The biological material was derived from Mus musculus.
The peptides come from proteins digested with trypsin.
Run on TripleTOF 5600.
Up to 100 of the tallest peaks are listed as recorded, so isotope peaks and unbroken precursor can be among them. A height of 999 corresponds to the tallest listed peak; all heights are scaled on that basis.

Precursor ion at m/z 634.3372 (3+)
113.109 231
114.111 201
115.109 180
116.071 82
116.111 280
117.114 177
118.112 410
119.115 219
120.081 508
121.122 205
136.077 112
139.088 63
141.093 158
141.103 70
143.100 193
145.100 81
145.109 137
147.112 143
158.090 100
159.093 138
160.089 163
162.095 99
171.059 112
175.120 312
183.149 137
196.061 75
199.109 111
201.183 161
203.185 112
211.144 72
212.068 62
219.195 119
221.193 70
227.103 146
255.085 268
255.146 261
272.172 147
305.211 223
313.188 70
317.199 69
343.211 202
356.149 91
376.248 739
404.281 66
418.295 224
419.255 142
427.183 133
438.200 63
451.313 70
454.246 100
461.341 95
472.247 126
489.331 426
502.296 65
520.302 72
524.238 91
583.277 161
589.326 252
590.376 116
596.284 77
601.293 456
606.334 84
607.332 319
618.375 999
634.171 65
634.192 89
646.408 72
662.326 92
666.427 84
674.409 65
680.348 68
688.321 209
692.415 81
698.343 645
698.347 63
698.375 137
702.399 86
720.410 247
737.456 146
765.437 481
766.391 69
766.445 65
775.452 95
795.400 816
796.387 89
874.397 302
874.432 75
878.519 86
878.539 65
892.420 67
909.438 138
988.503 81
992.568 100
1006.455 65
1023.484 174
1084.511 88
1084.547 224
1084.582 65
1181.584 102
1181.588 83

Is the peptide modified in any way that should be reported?
Yes, the peptide bears an iTRAQ 8-plex tag on the N-terminus.

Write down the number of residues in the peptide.
Residue count: 14.

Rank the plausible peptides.
[iTRAQ8plex]-AIEFLNNPPEEAPR (prob. 0.99)

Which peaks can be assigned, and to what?
618.375 (b3); 795.400 (y7); 376.248 (b1); 765.437 (b4); 601.293 (y5); 489.331 (b2); 118.112 (reporter); 175.120 (y1); 116.111 (reporter); 255.146 (y2-NH3); 113.109 (reporter); 305.211 (cleaved tag); 119.115 (reporter); 121.122 (reporter); 343.211 (y3); 114.111 (reporter); 115.109 (reporter); 117.114 (reporter); 1023.484 (y9); 583.277 (y5-H2O); 272.172 (y2); 227.103 (internal PE); 909.438 (y8); 427.183 (internal PEEA); 472.247 (y4); 590.376 (a3); 199.109 (internal PE-CO); 992.568 (b6); 158.090 (y1-NH3); 454.246 (y4-H2O); 461.341 (a2); 524.238 (internal PPEEA); 878.519 (b5); 680.348 (y6-H2O); 892.420 (y8-NH3); 766.445 (b4 M+1); 1006.455 (y9-NH3); 438.200 (internal NPPE); 698.347 (y6)

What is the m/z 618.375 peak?
m/z 618.375 represents b3, namely the first 3 residues (AIE), charge 1+.

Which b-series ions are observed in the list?
b1, b2, b3, b4, b5 and b6.